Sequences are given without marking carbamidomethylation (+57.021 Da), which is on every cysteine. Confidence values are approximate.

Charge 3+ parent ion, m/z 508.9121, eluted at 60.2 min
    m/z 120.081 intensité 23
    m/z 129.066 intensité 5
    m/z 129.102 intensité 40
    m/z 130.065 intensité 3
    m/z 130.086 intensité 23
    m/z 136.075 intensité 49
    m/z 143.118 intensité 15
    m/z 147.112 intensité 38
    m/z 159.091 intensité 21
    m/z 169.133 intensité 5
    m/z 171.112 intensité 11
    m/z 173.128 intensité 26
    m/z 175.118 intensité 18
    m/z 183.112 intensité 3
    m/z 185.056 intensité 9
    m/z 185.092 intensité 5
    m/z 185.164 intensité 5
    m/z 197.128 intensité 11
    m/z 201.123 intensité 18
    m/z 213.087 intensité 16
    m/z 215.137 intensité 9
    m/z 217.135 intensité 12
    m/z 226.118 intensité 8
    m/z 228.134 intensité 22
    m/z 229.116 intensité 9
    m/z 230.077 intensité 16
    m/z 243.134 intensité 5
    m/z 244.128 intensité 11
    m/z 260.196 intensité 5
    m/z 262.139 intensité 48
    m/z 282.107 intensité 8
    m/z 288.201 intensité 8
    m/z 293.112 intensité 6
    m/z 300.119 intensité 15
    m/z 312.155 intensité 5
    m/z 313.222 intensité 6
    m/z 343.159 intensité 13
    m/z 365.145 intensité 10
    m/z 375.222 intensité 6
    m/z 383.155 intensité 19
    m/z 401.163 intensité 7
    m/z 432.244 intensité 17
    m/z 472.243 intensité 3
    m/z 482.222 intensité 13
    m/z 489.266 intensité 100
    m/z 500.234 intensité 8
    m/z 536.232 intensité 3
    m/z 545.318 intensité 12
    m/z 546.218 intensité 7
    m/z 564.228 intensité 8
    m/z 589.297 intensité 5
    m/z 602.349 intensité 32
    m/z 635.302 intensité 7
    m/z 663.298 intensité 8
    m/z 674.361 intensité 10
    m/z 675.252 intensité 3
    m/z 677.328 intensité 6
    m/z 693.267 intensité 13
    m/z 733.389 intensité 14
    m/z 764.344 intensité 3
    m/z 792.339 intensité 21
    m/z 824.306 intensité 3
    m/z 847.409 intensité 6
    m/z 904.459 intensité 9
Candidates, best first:
  VPDSTYEMIGGLDK	confident, 99%
Explained intensity: 69%
Bond coverage: 11 of 13
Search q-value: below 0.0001
Protein match: 26S proteasome regulatory subunit 8 (Psmc5, P62196)
Residues: 143-156
Measured neutral mass: 1523.714 Da
Stretches of unproven order: V1-P2, S4-T5
Peaks accounted for: 147.11 [y1], 262.14 [y2], 375.22 [y3], 432.24 [y4], 489.27 [y5], 602.35 [y6], 733.39 [y7], 197.13 [b2], 312.16 [b3], 500.23 [b5], 663.30 [b6], 792.34 [b7], 129.10 [y1-H2O], 130.09 [y1-NH3], 244.13 [y2-H2O], 472.24 [y5-NH3], 482.22 [b5-H2O], 169.13 [a2], 635.30 [a6], 764.34 [a7], 143.12 [IG-CO internal], 171.11 [IG internal], 185.09 [PD-CO internal], 201.12 [LD-CO internal], 213.09 [PD internal], 228.13 [IGG internal], 229.12 [LD internal], 282.11 [PDS-H2O internal], 293.11 [YE internal], 300.12 [PDS internal], 343.16 [GGLD internal], 401.16 [PDST internal], 564.23 [PDSTY internal], 693.27 [PDSTYE internal], 136.08 [immonium Y]

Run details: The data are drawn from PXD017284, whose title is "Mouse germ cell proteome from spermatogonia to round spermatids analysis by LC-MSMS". Source species: Mus musculus. The sample: material: male germ cells; time: round spermatids; fraction: fraction 1. The peptides come from proteins digested with trypsin. Acquisition: HCD on Q Exactive HF.